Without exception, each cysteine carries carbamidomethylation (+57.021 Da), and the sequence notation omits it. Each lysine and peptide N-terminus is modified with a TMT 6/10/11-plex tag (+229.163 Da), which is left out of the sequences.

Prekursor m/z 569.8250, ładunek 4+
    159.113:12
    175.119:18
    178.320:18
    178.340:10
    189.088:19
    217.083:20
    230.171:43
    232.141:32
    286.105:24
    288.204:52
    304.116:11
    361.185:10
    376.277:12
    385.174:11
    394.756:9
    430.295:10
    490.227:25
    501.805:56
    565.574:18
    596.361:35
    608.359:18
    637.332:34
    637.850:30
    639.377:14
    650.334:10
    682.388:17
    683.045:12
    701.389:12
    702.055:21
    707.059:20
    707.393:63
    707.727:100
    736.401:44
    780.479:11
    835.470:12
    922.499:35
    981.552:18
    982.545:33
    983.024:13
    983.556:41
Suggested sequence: SKNVDVNVKDEEGR
Estimated confidence: 99%
Modified residues: only the fixed ones; Chemical formula: C88[13C]12H169N24[15N]3O32; Monoisotopic mass: 2275.2741 Da; Precursor mass error: -1.4 ppm; Explained intensity: 32%; Backbone bonds with an ion: 7 of 13; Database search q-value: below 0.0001; Source protein: Acyl-CoA-binding domain-containing protein 6 (ACBD6, Q9BR61); Position in protein: 180-193
Fragment matches:
    159.113:12 = ?
    175.119:18 = y1
    178.320:18 = ?
    178.340:10 = ?
    189.088:19 = ?
    217.083:20 = ?
    230.171:43 = whole tag
    232.141:32 = y2
    286.105:24 = ?
    288.204:52 = ?
    304.116:11 = ?
    361.185:10 = y3
    376.277:12 = ?
    385.174:11 = ?
    394.756:9 = b3++
    430.295:10 = ?
    490.227:25 = y4
    501.805:56 = b5++
    565.574:18 = p-NH3++++
    596.361:35 = b10+++
    608.359:18 = b7++
    637.332:34 = ?
    637.850:30 = y9++
    639.377:14 = b11+++
    650.334:10 = ?
    682.388:17 = b12+++
    683.045:12 = ?
    701.389:12 = ?
    702.055:21 = ?
    707.059:20 = ?
    707.393:63 = ?
    707.727:100 = ?
    736.401:44 = ?
    780.479:11 = ?
    835.470:12 = ?
    922.499:35 = ?
    981.552:18 = ?
    982.545:33 = ?
    983.024:13 = ?
    983.556:41 = ?

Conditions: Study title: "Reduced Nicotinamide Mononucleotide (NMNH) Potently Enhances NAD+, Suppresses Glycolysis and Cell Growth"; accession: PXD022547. The biological source of the sample is Homo sapiens. Experimental condition: material: cultured cells. Protease: trypsin. These are HCD spectra acquired on Orbitrap Fusion Lumos.